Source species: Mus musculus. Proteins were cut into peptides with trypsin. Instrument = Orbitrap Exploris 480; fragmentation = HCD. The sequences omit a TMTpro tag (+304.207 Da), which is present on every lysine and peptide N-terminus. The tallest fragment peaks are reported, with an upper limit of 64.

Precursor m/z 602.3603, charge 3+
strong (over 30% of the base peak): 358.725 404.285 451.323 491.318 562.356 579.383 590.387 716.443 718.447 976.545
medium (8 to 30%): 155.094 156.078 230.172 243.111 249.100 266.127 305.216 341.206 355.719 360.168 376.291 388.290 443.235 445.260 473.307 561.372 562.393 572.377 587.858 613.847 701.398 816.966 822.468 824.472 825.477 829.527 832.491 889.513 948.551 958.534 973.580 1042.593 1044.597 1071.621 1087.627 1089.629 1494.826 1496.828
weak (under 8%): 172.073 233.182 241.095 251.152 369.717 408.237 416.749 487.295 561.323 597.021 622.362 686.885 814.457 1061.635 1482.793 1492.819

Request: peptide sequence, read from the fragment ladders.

Neutral precursor mass: 1804.059 Da, from m/z 602.3603 at charge 3+.

From a start of water plus a proton (19.018), the y ions read from the C-terminal end:
y1 451.323: +432.305 = K(+304.21)
y2 579.383: +128.060 = Q
y3 716.443: +137.060 = H
y4 829.527: +113.084 = L/I
y6 973.580: +144.053 = perhaps G + S (order unknown)
y7 1087.627: +114.047 = N
Spacing between the final y ion and MH+: 717.44 = an unread stretch

b series, N-terminal residue first, counted from a proton (1.007):
b1 404.285: +403.278 = V with the terminal +304.21
b2 491.318: +87.033 = S
b3 590.387: +99.069 = V
b4 718.447: +128.060 = Q
b5 832.491: +114.044 = N
b6 889.513: +57.022 = G
b7 976.545: +87.032 = S
b8 1089.629: +113.084 = L/I
Last b -> MH+ - H2O (whole peptide): 697.43 = an unread stretch

We match the spectrum to VSVQNGSIHQK, calculated mass 1804.045 Da. The mass differences alone cannot distinguish L from I.

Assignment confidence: confident, 99%
Peak annotations: y1 = 451.323; y2 = 579.383; y3 = 716.443; b7 = 976.545; b3 = 590.387; b1 = 404.285; b4 = 718.447; y3 2+ = 358.725; b2 = 491.318; y2-NH3 = 562.356; b7-H2O = 958.534; whole tag = 305.216; b8 = 1089.629; a7 = 948.551; b5 = 832.491; b3-H2O = 572.377; b6 = 889.513; internal-HQ = 266.127; b8-H2O = 1071.621; a3 = 562.393; b9 2+ = 613.847; y6 = 973.580; y10 2+ = 701.398; y7 = 1087.627; y2-H2O = 561.372; a1 = 376.291; b2-H2O = 473.307; y4 = 829.527; internal-QN = 243.111; y6 2+ = 487.295; a8 = 1061.635; internal-IH = 251.152; internal-NG = 172.073